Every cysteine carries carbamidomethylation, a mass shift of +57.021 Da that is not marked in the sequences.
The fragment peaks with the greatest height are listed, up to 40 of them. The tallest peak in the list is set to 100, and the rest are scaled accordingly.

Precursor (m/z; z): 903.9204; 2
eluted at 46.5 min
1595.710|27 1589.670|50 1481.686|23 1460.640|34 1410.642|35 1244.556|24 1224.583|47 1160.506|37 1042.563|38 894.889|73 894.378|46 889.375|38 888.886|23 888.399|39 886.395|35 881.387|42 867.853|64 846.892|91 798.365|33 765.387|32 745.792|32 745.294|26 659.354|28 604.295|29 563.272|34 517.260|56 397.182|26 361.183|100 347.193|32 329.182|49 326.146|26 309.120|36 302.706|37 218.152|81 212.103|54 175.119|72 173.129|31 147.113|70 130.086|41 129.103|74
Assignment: NPNAADSRAEAFSEEAK
Assignment confidence: 0.99
Modified residues: none | Elemental formula: C74H115N23O30 | Matched intensity: 50% | Bond coverage: 9 of 16 | Order taken from the database: A5-D6, S7-F12, S13-E14
Peaks accounted for:
- y_1 +K, 147.113
- y_2 +A, 218.152
- y_3 +E, 347.193
- y_5 +SE, 563.272
- y_11, 1224.583
- y_13 +AD, 1410.642
- y_14 +A, 1481.686
- y_15 +N, 1595.710
- y_15^2, 798.365
- y_16^2 +P, 846.892
- b_2 +NP, 212.103
- b_3 +N, 326.146
- b_4 +A, 397.182
- b_12, 1244.556
- b_14 +SE, 1460.640
- b_15 +E, 1589.670
- y_1-H2O, 129.103
- y_1-NH3, 130.086
- y_3-H2O, 329.182
- b_3-NH3, 309.120

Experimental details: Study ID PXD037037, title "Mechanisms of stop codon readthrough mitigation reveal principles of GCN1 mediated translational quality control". Species in the dataset: Caenorhabditis elegans and Homo sapiens. Digestion was done with trypsin. Fragment spectra were generated by HCD and measured on Q Exactive HF.